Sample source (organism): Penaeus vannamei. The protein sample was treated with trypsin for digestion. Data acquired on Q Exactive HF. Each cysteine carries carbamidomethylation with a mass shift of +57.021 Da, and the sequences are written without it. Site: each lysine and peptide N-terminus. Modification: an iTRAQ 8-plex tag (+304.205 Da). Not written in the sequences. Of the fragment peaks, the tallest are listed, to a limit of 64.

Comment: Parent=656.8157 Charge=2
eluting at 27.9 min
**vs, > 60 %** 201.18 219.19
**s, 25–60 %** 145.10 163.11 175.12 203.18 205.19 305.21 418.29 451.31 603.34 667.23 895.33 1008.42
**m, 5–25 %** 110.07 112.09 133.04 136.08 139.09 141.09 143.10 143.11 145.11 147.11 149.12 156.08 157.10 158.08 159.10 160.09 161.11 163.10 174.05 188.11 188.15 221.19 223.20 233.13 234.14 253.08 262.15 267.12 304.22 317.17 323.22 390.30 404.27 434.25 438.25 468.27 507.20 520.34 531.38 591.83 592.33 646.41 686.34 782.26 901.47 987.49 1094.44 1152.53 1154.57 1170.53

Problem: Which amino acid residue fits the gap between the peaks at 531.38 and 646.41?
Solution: Here the gap is 115.03, a match for aspartate (D) with its residue mass of 115.03.

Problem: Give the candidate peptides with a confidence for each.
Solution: IIDCCGDR
P(correct): 0.98
Other contenders: none

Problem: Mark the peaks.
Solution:
175.12,y1+ +R
507.20,y4+ +CGD
667.23,y5+ +C
782.26,y6+ +D
895.33,y7+ +I
418.29,b1+ +I
531.38,b2+ +I
646.41,b3+ +D
390.30,a1+
112.09,R-NH3 immonium
133.04,C(cam) immonium